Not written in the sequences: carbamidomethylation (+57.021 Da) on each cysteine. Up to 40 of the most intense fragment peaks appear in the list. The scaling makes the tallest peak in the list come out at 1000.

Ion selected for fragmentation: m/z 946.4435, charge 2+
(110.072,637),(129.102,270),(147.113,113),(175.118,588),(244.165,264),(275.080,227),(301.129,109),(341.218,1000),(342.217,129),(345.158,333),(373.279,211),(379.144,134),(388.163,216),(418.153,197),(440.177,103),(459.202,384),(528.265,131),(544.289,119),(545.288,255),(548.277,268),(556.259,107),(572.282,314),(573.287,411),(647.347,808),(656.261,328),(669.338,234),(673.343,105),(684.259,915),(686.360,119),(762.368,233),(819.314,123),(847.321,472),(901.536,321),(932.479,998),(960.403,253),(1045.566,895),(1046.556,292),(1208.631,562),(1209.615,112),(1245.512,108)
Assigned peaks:
| m/z | ion |
|---|---|
| 175.118 | y1 +R |
| 548.277 | y6 |
| 647.347 | y7 +V |
| 762.368 | y8 +D |
| 932.479 | y10 +GI |
| 1045.566 | y11 +I |
| 1208.631 | y12 +Y |
| 673.343 | y13++ +H |
| 684.259 | b6 |
| 847.321 | b7 +Y |
| 960.403 | b8 +I |
| 656.261 | a6 |
| 301.129 | int(HY) |
| 418.153 | int(SSQD) |
| 110.072 | imm(H) |
Proposed sequence: [Acetyl]-SSSQDHYIGIDVGTGSAR
Probability: 90%
PTMs: acetylation on the N-terminus; Formula: C78H122N24O31; Error: +0.9 ppm; Bond coverage: 8 of 17; Protein: Ribitol kinase (NCU01701, V5IPH8); Precursor neutral mass: 1890.872 Da; Order not shown by the fragments: S1-D5, G9-I10, G13-A17

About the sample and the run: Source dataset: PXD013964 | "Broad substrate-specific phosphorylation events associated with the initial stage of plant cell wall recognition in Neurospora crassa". The sample material stems from Neurospora crassa. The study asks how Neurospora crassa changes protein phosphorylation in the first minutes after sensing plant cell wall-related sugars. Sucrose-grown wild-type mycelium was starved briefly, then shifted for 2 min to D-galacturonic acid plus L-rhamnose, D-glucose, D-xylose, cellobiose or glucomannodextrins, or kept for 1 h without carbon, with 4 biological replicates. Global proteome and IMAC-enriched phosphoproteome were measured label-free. Sample details: strain: FGSC 2489; genotype: wild type; medium: Vogel's salts, pre-grown on 2% sucrose; treatment: glucomannodextrins; dose: 2 mM; time: 2 minute. The digestion used trypsin. Spectra were acquired on Q Exactive.